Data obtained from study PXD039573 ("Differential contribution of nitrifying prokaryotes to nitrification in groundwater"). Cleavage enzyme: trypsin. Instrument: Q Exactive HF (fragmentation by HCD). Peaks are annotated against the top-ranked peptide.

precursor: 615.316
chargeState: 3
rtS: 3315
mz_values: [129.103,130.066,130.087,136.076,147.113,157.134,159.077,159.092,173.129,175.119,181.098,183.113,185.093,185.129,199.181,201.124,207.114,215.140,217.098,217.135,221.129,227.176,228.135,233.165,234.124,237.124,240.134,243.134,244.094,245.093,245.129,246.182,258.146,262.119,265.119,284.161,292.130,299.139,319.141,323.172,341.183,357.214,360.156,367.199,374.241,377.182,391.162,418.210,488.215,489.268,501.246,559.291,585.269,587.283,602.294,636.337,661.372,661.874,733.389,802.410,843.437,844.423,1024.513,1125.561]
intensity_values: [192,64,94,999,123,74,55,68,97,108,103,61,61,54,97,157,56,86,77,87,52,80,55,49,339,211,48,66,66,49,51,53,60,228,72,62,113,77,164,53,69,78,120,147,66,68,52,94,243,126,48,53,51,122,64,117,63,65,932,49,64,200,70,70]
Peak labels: 147.113: y1 +K, 246.182: y2 +V, 374.241: y3 +Q, 489.268: y4 +D, 636.337: y5 +F, 733.389: y6 +P, 367.199: y6^2, 1024.513: y8 +YQ, 1125.561: y9 +T, 262.119: b2 +NF, 319.141: b3 +G, 418.210: b4 +V, 129.103: y1-H2O, 130.087: y1-NH3, 357.214: y3-NH3, 843.437: y7-H2O, 844.423: y7-NH3, 245.093: b2-NH3, 501.246: b5-H2O, 602.294: b6-H2O, 802.410: b8-H2O, 234.124: a2, 173.129: int(VT-CO), 183.113: int(VT-H2O), 201.124: int(VT), 217.135: int(PF-CO), 228.135: int(QV), 237.124: int(TY-CO), 240.134: int(GVT-H2O), 244.094: int(DQ), 245.129: int(PF), 258.146: int(GVT), 265.119: int(TY), 292.130: int(YQ), 360.156: int(PFD), 391.162: int(FDQ), 488.215: int(QPFD), 587.283: int(PFDQV), 136.076: immonium Y
ID: NFGVTTVTYQPFDQVK (confidence 0.99)
PTMs: none
Bond coverage: 11 of 15
Neutral mass: 1842.926 Da
Order not shown by the fragments: N1-F2, T5-V7, Y9-Q10